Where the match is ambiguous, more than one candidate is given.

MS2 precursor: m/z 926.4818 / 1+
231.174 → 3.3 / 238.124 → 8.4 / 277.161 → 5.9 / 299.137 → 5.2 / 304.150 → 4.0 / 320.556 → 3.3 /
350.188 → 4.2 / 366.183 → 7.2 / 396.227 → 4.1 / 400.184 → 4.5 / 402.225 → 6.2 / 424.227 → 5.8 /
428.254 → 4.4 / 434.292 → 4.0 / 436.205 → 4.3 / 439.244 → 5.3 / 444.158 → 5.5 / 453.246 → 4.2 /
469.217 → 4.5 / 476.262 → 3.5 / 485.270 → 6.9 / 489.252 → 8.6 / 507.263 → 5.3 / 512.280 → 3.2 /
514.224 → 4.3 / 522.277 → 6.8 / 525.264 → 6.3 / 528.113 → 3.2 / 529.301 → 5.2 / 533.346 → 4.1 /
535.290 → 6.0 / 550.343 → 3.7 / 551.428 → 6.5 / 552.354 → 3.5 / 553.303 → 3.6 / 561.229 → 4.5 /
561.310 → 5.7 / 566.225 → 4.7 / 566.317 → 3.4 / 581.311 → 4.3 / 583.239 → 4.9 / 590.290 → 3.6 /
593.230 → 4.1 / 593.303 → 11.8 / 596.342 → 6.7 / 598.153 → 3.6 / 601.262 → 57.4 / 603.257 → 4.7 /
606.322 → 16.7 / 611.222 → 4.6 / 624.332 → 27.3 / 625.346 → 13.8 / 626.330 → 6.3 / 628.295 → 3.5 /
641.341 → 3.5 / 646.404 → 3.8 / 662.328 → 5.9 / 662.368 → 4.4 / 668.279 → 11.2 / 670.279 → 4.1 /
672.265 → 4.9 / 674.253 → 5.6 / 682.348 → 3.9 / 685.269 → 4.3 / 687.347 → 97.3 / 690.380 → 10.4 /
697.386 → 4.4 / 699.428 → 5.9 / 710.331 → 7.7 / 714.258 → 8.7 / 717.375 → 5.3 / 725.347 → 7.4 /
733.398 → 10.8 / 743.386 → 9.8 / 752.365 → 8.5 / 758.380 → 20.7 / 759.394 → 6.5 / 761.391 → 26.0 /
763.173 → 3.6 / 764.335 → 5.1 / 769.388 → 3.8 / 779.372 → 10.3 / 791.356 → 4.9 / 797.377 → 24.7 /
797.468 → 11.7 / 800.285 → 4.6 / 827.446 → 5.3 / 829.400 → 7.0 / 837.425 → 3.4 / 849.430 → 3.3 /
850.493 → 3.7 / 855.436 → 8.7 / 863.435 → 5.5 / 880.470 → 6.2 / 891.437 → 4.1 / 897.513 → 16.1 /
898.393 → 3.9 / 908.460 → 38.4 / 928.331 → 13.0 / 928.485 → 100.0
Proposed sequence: APAPSTVHF
Match confidence: secure, 99%
Mods: none | Molecular formula: C43H63N11O12 | Error: +9.5 ppm | Protein match: Krueppel-like factor 10 (KLF10, Q13118) | Protein's organism: Homo sapiens | Observed mass: 925.475 Da
Ions assigned: 687.347 y6+; 908.460 parent-H2O+; 624.332 b7+; 761.391 b8+; 758.380 y7+; 606.322 b7-H2O+; 625.346 b7+ isotope; 733.398 a8+; 743.386 b8-H2O+; 855.436 y8+; 596.342 a7+; 759.394 y7+ isotope; 525.264 b6+; 590.290 y5+; 553.303 int PAPSTV; 837.425 y8-H2O+

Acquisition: organism=Homo sapiens. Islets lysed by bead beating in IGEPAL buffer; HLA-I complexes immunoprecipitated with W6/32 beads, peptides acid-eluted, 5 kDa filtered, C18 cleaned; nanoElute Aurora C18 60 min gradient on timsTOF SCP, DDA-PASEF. Sample conditions: material: pancreatic islets; clinical group: non-diabetic donor; treatment: none (untreated); extract: HLA class I-bound peptides (W6/32 immunoprecipitation). The peptides were analyzed without enzymatic digestion. MS used: timsTOF SCP.